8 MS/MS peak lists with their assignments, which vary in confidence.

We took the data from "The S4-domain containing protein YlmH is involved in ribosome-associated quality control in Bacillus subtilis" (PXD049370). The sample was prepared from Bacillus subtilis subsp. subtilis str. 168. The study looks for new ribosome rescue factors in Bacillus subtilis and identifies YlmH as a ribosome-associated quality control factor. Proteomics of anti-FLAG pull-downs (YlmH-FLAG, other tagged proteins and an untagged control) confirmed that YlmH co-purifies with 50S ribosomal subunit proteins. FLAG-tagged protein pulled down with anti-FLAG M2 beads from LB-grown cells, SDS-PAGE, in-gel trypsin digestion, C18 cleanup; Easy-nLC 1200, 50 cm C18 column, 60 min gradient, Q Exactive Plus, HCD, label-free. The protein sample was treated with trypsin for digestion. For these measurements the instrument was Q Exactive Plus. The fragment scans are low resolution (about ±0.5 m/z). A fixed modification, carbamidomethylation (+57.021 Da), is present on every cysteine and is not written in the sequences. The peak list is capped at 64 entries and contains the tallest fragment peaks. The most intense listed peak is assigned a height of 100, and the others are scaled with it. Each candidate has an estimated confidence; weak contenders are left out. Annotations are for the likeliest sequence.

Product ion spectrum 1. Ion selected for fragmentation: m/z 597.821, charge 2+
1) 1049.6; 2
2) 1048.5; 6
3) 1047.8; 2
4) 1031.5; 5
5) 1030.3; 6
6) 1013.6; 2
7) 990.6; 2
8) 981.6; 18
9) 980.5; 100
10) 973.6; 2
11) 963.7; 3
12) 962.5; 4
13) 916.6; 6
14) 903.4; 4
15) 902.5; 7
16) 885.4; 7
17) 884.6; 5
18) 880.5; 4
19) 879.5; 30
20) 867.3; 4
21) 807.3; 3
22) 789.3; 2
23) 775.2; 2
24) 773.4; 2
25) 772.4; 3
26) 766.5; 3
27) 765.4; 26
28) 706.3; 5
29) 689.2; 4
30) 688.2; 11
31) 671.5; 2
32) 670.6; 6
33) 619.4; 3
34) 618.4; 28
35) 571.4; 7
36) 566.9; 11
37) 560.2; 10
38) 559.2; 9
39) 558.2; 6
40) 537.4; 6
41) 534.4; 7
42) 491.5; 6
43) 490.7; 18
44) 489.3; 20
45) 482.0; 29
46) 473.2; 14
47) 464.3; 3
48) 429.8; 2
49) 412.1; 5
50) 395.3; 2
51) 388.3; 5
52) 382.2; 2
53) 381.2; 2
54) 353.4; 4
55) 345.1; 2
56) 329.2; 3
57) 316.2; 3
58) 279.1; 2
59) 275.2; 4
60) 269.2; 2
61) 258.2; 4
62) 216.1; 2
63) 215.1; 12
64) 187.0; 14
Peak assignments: {"y2": 275.2, "y3": 388.3, "y4": 489.3, "y5": 618.4, "y6": 765.4, "y7": 879.5, "y8": 980.5, "y8^2": 490.7, "b2": 215.1, "b3": 316.2, "b6": 706.3, "b7": 807.3, "b9": 1048.5, "y2-NH3": 258.2, "y8-H2O": 962.5, "y8-H2O^2": 482.0, "b4-H2O": 412.1, "b5-H2O": 559.2, "b5-NH3": 560.2, "b6-H2O": 688.2, "b7-H2O": 789.3, "b8-H2O": 902.5, "a2": 187.0, "y5+i": 619.4, "b6-H2O+i": 689.2, "y6+i": 766.5, "y7+i": 880.5, "y8+i": 981.6, "b9+i": 1049.6}
Putative IDs:
1) TLTNFETIQK 99%
Modified residues: none | Monoisotopic mass: 1193.6292 Da | Residues the ladder does not order: T1-L2

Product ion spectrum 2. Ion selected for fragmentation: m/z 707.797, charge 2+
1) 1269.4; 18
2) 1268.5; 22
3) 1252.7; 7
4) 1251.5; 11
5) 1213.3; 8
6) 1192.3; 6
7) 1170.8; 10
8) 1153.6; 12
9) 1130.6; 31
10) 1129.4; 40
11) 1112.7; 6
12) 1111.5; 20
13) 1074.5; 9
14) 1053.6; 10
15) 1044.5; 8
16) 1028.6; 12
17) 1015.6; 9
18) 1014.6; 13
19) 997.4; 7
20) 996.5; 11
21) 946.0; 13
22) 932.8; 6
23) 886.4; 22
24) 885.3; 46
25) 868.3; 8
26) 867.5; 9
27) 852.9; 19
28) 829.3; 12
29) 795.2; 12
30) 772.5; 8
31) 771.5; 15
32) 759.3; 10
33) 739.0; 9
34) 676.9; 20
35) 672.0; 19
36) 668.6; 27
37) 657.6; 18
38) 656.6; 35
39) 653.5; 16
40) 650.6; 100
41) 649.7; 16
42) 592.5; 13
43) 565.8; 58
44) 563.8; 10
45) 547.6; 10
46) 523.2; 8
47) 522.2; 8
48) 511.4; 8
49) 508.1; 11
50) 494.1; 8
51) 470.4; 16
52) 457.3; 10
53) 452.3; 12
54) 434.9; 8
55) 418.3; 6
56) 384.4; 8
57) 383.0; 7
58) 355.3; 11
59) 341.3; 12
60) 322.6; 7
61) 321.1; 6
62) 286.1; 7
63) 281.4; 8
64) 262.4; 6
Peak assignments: {"y3": 341.3, "y4": 470.4, "y5": 656.6, "y6": 771.5, "y7": 885.3, "y8": 1014.6, "y8^2": 508.1, "y9": 1129.4, "y11^2": 650.6, "b3": 286.1, "b7": 759.3, "b9": 1074.5, "b11": 1268.5, "y4-H2O": 452.3, "y7-H2O": 867.5, "y8-H2O": 996.5, "y9-H2O": 1111.5, "b11-NH3": 1251.5, "y5+i": 657.6, "y6+i": 772.5, "y7+i": 886.4, "y8-H2O+i": 997.4, "y8+i": 1015.6, "b11-NH3+i": 1252.7, "b11+i": 1269.4}
Putative IDs:
1) DGLDENDWEGHK 99%
Modified residues: none | Monoisotopic mass: 1413.5797 Da | Residues the ladder does not order: G2-L3, G10-H11

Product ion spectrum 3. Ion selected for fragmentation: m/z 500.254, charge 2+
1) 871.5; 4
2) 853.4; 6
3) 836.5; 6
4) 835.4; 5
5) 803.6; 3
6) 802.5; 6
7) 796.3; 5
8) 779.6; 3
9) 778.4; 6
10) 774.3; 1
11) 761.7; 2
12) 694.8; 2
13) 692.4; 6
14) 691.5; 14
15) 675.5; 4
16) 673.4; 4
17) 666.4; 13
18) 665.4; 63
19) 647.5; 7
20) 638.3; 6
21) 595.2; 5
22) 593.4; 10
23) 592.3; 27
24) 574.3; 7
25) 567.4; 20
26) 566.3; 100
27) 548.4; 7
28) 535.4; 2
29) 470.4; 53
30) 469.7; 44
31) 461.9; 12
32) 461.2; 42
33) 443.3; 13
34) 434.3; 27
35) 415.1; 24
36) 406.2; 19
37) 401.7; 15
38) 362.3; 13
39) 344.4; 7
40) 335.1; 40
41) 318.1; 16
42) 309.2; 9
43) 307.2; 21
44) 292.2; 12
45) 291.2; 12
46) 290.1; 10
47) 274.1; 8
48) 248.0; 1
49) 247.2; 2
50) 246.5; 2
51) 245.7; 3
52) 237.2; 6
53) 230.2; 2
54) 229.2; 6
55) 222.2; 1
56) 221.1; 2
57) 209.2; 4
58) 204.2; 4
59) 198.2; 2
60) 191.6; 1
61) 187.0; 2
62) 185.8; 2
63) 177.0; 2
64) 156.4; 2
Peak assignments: {"y2": 204.2, "y4": 362.3, "y6": 566.3, "y7": 665.4, "y8": 802.5, "y8^2": 401.7, "b2": 198.2, "b3": 335.1, "b4": 434.3, "b6": 638.3, "b8": 796.3, "b9": 853.4, "y6-H2O": 548.4, "b3-NH3": 318.1, "b8-H2O": 778.4, "b9-H2O": 835.4, "a3": 307.2, "a4": 406.2, "y6+i": 567.4, "y7+i": 666.4, "b8-H2O+i": 779.6, "y8+i": 803.6}
Putative IDs:
1) [+26.0157]-NGHVGFGTGK 70%

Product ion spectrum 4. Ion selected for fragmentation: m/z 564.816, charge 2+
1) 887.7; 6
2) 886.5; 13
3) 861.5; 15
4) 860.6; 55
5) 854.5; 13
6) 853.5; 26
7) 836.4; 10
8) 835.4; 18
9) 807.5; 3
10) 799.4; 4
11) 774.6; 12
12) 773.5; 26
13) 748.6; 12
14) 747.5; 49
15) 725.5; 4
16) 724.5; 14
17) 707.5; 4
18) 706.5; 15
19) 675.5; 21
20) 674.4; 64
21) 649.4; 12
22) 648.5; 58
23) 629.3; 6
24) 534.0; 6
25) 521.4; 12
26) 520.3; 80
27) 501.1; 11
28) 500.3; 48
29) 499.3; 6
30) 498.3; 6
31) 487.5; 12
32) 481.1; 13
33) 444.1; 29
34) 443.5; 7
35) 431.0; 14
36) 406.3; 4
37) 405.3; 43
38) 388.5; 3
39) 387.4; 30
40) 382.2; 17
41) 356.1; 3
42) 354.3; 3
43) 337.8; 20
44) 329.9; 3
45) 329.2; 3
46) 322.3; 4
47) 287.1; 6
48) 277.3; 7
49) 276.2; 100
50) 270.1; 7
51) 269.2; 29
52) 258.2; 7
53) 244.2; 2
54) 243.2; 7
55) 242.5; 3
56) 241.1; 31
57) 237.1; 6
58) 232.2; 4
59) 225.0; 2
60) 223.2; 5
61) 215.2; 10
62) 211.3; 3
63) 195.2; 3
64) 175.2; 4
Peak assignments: {"y1": 175.2, "y2": 276.2, "y3": 405.3, "y4": 520.3, "y5": 648.5, "y6": 747.5, "y7": 860.6, "y7^2": 431.0, "y8^2": 487.5, "b2": 269.2, "b3": 382.2, "b6": 724.5, "b7": 853.5, "y2-H2O": 258.2, "b6-H2O": 706.5, "b7-H2O": 835.4, "a2": 241.1, "a3": 354.3, "y3+i": 406.3, "y4+i": 521.4, "y5+i": 649.4, "b6+i": 725.5, "y6+i": 748.6, "b7+i": 854.5, "y7+i": 861.5}
Putative IDs:
1) [+26.0157]-EILVKDETR 90%
Modified residues: an acetaldehyde adduct on the N-terminus | Monoisotopic mass: 1127.6186 Da | Residues the ladder does not order: none

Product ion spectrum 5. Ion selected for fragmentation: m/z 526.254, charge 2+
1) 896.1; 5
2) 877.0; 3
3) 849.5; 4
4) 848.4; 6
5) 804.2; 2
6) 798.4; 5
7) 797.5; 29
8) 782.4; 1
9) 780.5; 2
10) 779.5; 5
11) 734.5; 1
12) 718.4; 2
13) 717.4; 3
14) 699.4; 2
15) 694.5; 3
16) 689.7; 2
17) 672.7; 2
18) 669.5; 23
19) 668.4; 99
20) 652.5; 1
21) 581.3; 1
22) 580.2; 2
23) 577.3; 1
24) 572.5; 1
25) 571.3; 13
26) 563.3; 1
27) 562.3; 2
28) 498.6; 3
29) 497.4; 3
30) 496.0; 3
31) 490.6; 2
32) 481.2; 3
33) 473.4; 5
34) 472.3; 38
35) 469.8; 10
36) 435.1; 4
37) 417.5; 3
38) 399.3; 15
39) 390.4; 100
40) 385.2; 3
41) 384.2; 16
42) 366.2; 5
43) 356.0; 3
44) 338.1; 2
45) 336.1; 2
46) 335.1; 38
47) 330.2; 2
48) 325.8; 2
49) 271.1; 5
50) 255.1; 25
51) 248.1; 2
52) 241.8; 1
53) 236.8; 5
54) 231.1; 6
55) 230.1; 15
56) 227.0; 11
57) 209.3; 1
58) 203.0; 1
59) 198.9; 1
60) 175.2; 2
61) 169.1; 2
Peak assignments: {"y1": 175.2, "y3": 472.3, "y4": 571.3, "y5": 668.4, "y6": 797.5, "y6^2": 399.3, "b2": 255.1, "b3": 384.2, "b4": 481.2, "b5": 580.2, "b6": 717.4, "y6-H2O": 779.5, "y6-H2O^2": 390.4, "b3-H2O": 366.2, "y2 or y5^2": 335.1, "b3+i": 385.2, "y3+i": 473.4, "y4+i": 572.5, "b5+i": 581.3, "y5+i": 669.5, "b6+i": 718.4, "y6-H2O+i": 780.5, "y6+i": 798.4}
Putative IDs:
1) [+26.0157]-LDEPVHCR 60%

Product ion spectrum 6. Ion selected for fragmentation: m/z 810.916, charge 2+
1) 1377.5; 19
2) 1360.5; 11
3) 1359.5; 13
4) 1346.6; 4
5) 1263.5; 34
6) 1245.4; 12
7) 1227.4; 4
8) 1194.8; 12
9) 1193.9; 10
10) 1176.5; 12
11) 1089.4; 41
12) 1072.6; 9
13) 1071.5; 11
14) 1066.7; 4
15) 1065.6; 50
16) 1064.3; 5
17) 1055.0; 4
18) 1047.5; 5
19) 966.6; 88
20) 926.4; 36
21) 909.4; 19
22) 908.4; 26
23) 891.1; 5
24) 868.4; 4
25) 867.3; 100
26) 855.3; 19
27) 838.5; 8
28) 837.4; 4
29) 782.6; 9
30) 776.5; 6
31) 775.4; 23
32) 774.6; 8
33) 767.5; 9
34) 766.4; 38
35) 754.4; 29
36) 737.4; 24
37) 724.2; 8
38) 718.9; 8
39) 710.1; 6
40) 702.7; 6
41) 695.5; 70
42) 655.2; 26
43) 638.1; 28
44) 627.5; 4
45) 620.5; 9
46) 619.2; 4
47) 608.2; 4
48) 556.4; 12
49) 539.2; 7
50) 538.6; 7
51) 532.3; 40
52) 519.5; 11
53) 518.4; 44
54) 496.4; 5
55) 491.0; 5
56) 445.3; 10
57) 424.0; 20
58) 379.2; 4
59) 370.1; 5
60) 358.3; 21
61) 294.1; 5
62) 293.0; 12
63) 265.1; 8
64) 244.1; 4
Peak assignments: {"y2": 244.1, "y3": 358.3, "y4": 445.3, "y5": 532.3, "y6": 695.5, "y7": 766.4, "y8": 867.3, "y9": 966.6, "y10": 1065.6, "y11": 1194.8, "y13^2": 718.9, "y14^2": 775.4, "b5": 556.4, "b6": 655.2, "b7": 754.4, "b8": 855.3, "b9": 926.4, "b10": 1089.4, "b11": 1176.5, "b12": 1263.5, "b13": 1377.5, "y10-H2O": 1047.5, "b5-NH3": 539.2, "b6-NH3": 638.1, "b7-NH3": 737.4, "b8-H2O": 837.4, "b8-NH3": 838.5, "b9-H2O": 908.4, "b10-H2O": 1071.5, "b13-H2O": 1359.5, "a6": 627.5, "y7+i": 767.5, "y8+i": 868.4, "y10+i": 1066.7, "b13-H2O+i": 1360.5}
Putative IDs:
1) ALNQQ[+0.9840]VVTAYSSNPK 40%
2) ALN[+0.9840]QQVVTAYSSNPK 30%
3) ALNQ[+0.9840]QVVTAYSSNPK 30%
The fragments leave the site open.

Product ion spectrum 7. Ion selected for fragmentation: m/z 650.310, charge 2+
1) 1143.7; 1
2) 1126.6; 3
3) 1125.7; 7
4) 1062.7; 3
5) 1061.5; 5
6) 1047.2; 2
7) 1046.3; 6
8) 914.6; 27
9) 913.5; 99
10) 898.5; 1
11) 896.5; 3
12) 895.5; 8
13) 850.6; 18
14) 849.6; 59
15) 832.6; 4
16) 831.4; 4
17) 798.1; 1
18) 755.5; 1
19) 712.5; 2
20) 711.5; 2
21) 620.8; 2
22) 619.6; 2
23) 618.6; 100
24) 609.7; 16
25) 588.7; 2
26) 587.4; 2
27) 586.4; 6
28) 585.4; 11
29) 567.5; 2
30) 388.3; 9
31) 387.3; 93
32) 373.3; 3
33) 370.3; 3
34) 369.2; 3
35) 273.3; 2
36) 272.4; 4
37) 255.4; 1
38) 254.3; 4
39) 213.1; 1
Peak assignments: {"y3": 387.3, "b2": 254.3, "b9": 913.5, "y2-H2O": 272.4, "b6-NH3": 585.4, "b9-H2O": 895.5, "y3+i": 388.3, "b9+i": 914.6}
Putative IDs:
1) RPGSM[+15.9949]GPVDPN[+0.9840]R 95%
Modified residues: oxidation on M5 and deamidation on N11 | Monoisotopic mass: 1298.6037 Da | Residues the ladder does not order: R1-P2, G3-D9, P10-R12

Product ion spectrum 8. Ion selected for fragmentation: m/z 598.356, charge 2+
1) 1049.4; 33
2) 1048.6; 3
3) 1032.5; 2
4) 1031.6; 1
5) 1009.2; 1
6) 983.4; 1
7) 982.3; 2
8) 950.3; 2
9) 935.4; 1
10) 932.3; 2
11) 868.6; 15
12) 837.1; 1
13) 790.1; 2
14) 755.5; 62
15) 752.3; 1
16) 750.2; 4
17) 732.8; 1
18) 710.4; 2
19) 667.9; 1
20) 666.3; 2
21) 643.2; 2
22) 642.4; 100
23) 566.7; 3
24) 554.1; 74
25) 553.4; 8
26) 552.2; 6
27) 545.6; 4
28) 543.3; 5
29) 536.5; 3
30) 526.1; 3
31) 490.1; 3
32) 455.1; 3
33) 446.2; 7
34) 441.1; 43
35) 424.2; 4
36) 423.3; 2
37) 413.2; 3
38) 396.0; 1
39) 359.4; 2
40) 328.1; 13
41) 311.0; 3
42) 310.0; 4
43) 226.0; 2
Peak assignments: none made
Putative IDs: not identified